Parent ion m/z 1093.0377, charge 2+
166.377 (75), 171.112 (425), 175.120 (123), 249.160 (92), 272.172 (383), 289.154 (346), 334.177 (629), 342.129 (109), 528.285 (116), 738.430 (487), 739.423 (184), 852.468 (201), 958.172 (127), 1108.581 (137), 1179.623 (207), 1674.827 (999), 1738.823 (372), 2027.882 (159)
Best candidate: VAYIPDEM(ox)AAQQNPLQQPR (99%)
Modifications: oxidation on M8 | Molecular formula: C94H149N27O31S | Calculated monoisotopic mass: 2184.0634 Da | Mass error: -1.1 ppm | Intensity explained: 81% | Bond coverage: 10 of 18 | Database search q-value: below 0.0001 | Protein match: Insulin-like growth factor 2 mRNA-binding protein 3 (IGF2BP3, O00425) | Position in protein: 151-169 | Measured neutral mass: 2184.061 Da | Residues whose order the peaks leave open: V1-A2, P5-A9, P14-L15
Ion assignments: b2 171.112 | y1 175.120 | y2 272.172 | b3 334.177 | PDE internal 342.129 | y4 528.285 | y6 738.430 | y7 852.468 | y9 1108.581 | y10 1179.623 | y15-CH4SO 1674.827 | y15 1738.823

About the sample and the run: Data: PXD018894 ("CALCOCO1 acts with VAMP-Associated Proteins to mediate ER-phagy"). The specimen is from Homo sapiens. The sample: strain: Flp-In T-REx HEK293; material: cell lysate; genotype: stable expression of EGFP-CALCOCO1; treatment: bait: EGFP-CALCOCO1; extract: GFP immunoprecipitate. The sample was digested using trypsin. Fragmentation: HCD; instrument: Q Exactive.